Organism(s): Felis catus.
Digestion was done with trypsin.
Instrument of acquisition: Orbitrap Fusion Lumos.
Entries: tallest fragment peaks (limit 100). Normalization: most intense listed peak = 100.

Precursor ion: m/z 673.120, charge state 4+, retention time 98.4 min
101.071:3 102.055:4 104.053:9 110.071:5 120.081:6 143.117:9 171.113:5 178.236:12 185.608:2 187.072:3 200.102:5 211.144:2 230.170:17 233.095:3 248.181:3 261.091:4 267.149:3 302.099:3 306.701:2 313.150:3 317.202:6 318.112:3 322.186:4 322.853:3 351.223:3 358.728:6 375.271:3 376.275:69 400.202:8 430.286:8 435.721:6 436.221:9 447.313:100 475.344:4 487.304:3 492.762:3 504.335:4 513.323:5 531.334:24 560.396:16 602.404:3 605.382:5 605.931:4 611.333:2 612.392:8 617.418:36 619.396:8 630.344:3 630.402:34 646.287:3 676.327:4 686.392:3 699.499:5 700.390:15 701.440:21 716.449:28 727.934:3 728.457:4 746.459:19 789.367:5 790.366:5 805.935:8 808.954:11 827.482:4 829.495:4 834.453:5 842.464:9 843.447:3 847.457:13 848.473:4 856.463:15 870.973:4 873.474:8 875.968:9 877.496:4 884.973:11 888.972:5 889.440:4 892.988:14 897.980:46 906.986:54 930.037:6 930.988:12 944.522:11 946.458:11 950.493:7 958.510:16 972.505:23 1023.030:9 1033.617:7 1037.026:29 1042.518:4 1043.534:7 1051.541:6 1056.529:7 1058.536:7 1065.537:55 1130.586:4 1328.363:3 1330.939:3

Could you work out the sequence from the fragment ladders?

With m/z 673.120 and charge 4+, the precursor has a neutral mass of 2688.451 Da.

y series from the C-terminal end, starting value H2O + H+ (19.018):
y1 376.275: +357.257 = K(+229.16)
y2 447.313: +71.038 = A
y3 560.396: +113.083 = L/I
y4 617.418: +57.022 = G
y5 746.459: +129.041 = E
y6 877.496: +131.037 = M
MH+ minus the last y ion: 1811.96 = an unresolved gap

b-ion ladder, read starting at the N-terminus, from a single proton (1.007):
b1 317.202: +316.195 = S with the terminal +229.16
b2 430.286: +113.084 = L/I
b3 531.334: +101.048 = T
b4 630.402: +99.068 = V
b5 701.440: +71.038 = A
b6 829.495: +128.055 = Q
b7 944.522: +115.027 = D
b? 1130.586: +186.064 = a gap (could be W, or A + D, or E + G, in either order)

The complement of y 877.496 lies 682.38 from b 1130.586: an unresolved gap

Sequence with mass gaps: (tmt)-SLTVAQD<gap 186.064><gap 682.38>MEGLAK(tmt). Read L as L or I.

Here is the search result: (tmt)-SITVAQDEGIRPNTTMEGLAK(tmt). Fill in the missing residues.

186.064: EG, 186.064 by calculation
682.38: IRPNTT, 682.376 by calculation
Its calculated mass is 2688.452 Da, and the precursor gives 2688.451.

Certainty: 99%
Peaks accounted for: 101.071 immonium Q, 102.055 immonium E, 104.053 immonium M, 143.117 int VA-CO, 171.113 int VA, 187.072 int EG, 200.102 int AQ, 230.170 whole tag, 233.095 int TM, 261.091 int ME, 302.099 int DEG, 313.150 int PNT, 317.202 b1, 318.112 int MEG, 376.275 y1, 430.286 b2, 447.313 y2, 513.323 b3-H2O, 531.334 b3, 560.396 y3, 602.404 a4, 612.392 b4-H2O, 617.418 y4, 630.402 b4, 700.390 b11²⁺, 701.440 b5, 728.457 y5-H2O, 746.459 y5, 805.935 b13²⁺, 808.954 y13²⁺, 829.495 b6, 847.457 b14-H2O²⁺, 856.463 b14²⁺, 873.474 y14²⁺, 877.496 y6, 897.980 b15-H2O²⁺, 906.986 b15²⁺, 930.988 y15²⁺, 944.522 b7, 972.505 b16²⁺, 1037.026 b17²⁺, 1065.537 b18²⁺, 1130.586 b9